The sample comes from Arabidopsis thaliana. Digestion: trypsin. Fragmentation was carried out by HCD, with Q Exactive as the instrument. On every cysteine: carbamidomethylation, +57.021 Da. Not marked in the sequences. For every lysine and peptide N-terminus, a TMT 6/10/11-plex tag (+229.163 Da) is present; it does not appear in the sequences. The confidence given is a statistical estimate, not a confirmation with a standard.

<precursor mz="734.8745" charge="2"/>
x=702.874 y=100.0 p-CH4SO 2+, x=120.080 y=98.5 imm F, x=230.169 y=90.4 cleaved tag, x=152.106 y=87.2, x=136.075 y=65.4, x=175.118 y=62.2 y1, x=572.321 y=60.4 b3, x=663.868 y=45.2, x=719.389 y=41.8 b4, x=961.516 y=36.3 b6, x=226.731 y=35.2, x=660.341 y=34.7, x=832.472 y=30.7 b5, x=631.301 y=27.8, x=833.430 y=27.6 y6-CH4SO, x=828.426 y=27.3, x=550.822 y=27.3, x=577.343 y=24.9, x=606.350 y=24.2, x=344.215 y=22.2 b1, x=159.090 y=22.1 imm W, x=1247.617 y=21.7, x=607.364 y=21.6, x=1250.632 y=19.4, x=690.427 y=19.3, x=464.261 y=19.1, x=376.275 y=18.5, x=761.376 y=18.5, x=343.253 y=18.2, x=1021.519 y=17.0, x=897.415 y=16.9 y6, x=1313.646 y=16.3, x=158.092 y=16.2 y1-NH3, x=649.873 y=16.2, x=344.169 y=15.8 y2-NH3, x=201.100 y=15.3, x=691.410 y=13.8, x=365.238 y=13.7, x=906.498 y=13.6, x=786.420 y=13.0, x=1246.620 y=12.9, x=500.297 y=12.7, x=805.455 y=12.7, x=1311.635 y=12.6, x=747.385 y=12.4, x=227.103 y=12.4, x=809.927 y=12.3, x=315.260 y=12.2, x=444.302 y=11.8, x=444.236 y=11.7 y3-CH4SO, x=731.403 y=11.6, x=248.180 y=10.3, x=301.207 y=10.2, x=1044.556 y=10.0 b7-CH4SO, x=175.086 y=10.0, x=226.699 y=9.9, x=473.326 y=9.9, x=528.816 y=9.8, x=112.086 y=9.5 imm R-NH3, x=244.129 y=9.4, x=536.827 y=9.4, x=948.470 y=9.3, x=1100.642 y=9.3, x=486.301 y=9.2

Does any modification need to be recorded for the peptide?
Yes, this peptide has oxidation on M7.

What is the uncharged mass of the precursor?
1467.734 Da, where the mass equals 2 times (m/z − 1.00728).

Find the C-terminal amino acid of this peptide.
R (arginine).

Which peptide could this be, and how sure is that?
NLDFLEM(ox)WR (near certain, 99%)

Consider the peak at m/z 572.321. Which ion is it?
That's b3 at m/z 572.321, in other words the first 3 residues (NLD), charge 1+.

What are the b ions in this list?
b1, b3, b4, b5 and b6.

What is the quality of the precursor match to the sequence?
Using the theoretical m/z of 734.8764, one obtains an error of -2.6 ppm.